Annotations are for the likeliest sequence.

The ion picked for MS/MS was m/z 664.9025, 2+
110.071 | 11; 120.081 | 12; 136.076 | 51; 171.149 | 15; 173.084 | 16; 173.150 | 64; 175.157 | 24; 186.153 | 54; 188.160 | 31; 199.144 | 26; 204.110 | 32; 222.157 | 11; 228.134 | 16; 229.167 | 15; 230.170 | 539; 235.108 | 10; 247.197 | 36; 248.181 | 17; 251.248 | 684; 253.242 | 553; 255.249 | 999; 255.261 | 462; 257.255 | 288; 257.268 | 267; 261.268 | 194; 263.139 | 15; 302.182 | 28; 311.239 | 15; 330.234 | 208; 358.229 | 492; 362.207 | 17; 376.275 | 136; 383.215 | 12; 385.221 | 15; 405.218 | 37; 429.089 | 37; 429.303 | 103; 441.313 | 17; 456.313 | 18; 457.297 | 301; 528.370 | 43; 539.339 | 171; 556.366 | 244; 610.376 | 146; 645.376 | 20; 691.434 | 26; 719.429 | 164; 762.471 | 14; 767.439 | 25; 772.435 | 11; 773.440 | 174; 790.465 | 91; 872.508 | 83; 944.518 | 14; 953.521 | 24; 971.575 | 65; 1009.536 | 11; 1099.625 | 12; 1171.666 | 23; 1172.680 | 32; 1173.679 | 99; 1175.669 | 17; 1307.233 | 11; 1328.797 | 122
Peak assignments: 230.170 intact tag | 358.229 b1 | 457.297 b2 | 556.366 b3 | 330.234 a1 | 773.440 y4 | 539.339 y2 | 719.429 b4 | 610.376 y3 | 376.275 y1 | 1328.797 precursor | 429.303 a2 | 790.465 b5 | 872.508 y5 | 971.575 y6 | 136.076 Imm-Y | 528.370 a3 | 691.434 a4 | 953.521 b6 | 362.207 internal VVY | 762.471 a5
Interpretation: [+229.1629]-QVVYAYK[+229.1629]
Conf.: 99%
Also possible: none in contention
Modified residues: a TMT 6/10/11-plex tag on the N-terminus and a TMT 6/10/11-plex tag on K7
Calculated mass: 1327.7906 Da
Share of listed intensity explained: 43%
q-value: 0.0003
Organism: Cyprinodon variegatus
Observed mass: 1327.790 Da
Residues the ladder does not order: none

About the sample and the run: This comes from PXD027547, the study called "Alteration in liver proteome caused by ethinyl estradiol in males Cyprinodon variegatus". The sample was obtained from Cyprinodon variegatus. Sample details: run type: fraction series; material: liver; sex: male; TMT mix: 5 ethinyl estradiol 100 ng/L pools and 5 solvent control (DMSO) pools; time: 7 days exposure. Proteins were subjected to digestion with trypsin. Mass spectrometer: LTQ Orbitrap Elite.